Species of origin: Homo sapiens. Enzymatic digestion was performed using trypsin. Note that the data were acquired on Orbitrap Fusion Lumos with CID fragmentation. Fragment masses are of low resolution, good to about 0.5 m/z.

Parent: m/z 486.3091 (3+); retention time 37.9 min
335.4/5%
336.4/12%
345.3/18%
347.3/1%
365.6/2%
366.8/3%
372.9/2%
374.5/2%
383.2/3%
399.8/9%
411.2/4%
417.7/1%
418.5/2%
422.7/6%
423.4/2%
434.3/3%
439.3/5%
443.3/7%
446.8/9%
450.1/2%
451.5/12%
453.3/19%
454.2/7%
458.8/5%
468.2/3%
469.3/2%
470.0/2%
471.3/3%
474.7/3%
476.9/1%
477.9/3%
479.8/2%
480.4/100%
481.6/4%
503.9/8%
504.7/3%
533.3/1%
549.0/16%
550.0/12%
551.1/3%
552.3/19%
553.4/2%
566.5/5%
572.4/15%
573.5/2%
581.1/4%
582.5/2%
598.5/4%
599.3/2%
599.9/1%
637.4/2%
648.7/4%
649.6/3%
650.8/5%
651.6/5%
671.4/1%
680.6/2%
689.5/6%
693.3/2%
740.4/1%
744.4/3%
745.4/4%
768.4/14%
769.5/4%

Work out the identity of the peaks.
| m/z | ion |
|---|---|
| 451.5 | y1 +K[TMTpro] |
| 552.3 | y2 +T |
| 689.5 | y3 +H |
| 345.3 | y3^2+ |
| 572.4 | b3 +[TMTpro]-GPL |
| 768.4 | b5 +PV |
| 453.3 | b6^2+ +H |
| 503.9 | b7^2+ +T |
| 480.4 | precursor-H2O^3+ |
| 553.4 | y2 isotope |
| 573.5 | b3 isotope |
| 769.5 | b5 isotope |

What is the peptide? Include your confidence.
[TMTpro]-GPLPVHTK[TMTpro], probability 95%

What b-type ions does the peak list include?
b3, b5, b6 and b7.

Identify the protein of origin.
Isoform 2 of NADH dehydrogenase [ubiquinone] flavoprotein 3, mitochondrial (NDUFV3, P56181-2), residues 289 to 296.

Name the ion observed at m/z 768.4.
It is b5 at m/z 768.4: the first 5 residues (GPLPV), charge 1+.